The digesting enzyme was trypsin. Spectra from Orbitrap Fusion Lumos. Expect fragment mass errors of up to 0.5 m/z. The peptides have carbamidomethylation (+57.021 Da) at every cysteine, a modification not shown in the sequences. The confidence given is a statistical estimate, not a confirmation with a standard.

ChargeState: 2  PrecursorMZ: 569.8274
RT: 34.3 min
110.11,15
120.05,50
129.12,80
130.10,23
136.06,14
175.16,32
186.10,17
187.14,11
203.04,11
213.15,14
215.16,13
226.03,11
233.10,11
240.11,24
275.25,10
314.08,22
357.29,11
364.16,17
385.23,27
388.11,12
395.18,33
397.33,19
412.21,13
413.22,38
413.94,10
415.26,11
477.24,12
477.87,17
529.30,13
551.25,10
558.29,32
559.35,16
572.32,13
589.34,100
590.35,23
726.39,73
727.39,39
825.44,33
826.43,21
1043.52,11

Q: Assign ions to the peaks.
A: y1 = 175.16, y5 = 589.34, y6 = 726.39, y6^2 = 364.16, y7 = 825.44, y8^2 = 477.24, b2 = 186.10, b3 = 314.08, b4 = 413.22, y5-NH3 = 572.32, b4-H2O = 395.18, a4 = 385.23, imm. H = 110.11, imm. F = 120.05, y5 13C = 590.35, y6 13C = 727.39, y7 13C = 826.43

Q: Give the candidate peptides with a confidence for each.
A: GQKVHPLGFR, 0.99

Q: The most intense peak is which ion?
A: You are looking at y5 at m/z 589.34, which corresponds to the last 5 residues (PLGFR), charge 1+.

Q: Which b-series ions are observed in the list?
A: b2, b3 and b4.

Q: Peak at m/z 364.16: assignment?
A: You are looking at y6^2 at m/z 364.16, which corresponds to the last 6 residues (HPLGFR), charge 2+.